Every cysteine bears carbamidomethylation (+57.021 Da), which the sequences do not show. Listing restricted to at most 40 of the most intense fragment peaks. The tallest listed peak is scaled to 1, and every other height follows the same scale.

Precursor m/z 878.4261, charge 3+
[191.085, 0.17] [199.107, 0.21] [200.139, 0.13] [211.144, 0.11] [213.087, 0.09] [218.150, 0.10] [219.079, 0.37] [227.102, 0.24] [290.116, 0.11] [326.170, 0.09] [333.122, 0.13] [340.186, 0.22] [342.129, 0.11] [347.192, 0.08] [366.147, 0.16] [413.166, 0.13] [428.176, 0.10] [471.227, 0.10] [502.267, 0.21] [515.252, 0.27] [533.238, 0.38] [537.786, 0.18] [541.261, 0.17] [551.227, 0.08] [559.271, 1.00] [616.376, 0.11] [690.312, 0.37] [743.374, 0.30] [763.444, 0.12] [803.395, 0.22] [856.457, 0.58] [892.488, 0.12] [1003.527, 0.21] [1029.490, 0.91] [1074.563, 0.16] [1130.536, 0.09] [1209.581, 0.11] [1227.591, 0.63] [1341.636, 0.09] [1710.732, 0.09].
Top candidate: SMAKDPIIFAM(+15.99)ANPTPEIMPDEAK
Confidence: firm
Modifications: oxidation on M11 | Chemical formula: C115H185N27O37S3 | Theoretical neutral mass: 2632.2587 Da | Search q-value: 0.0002 | Protein match: Malic protein NAD-binding protein (Cthe_0344, A3DCA3) | Observed mass: 2632.256 Da | Residues whose order the peaks leave open: S1-M2, K4-D5, P6-I7, M11-A12, P16-E17, P20-D21, A23-K24
Assigned peaks:
191.085 a2
199.107 int(PT)
200.139 y2-18
211.144 int(PI)
213.087 int(DP)
218.150 y2
219.079 b2
227.102 int(PE)
290.116 b3
326.170 int(DPI)
333.122 int(M(+15.99)AN)
340.186 int(PEI)
342.129 int(PDE)
347.192 y3
366.147 int(FAM(+15.99))
413.166 int(PDEA)
471.227 int(PEIM)
502.267 b9(2+)
515.252 y9(2+)
533.238 b5
537.786 b10(2+)
541.261 y5-18
559.271 y5
690.312 y6
743.374 b7
803.395 y7
856.457 b8
1003.527 b9
1029.490 y9
1074.563 b10
1130.536 y10
1209.581 y11-18
1227.591 y11
1341.636 y12

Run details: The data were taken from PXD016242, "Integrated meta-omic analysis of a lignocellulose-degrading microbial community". Experimental condition: organism: SEM1b microbial consortium (Ruminiclostridium thermocellum, Coprothermobacter proteolyticus, Methanothermobacter thermautotrophicus and others); material: cells from culture; medium: spruce cellulose medium; time: 18 h. Proteins were subjected to digestion with trypsin. Data were collected with HCD fragmentation on Q Exactive.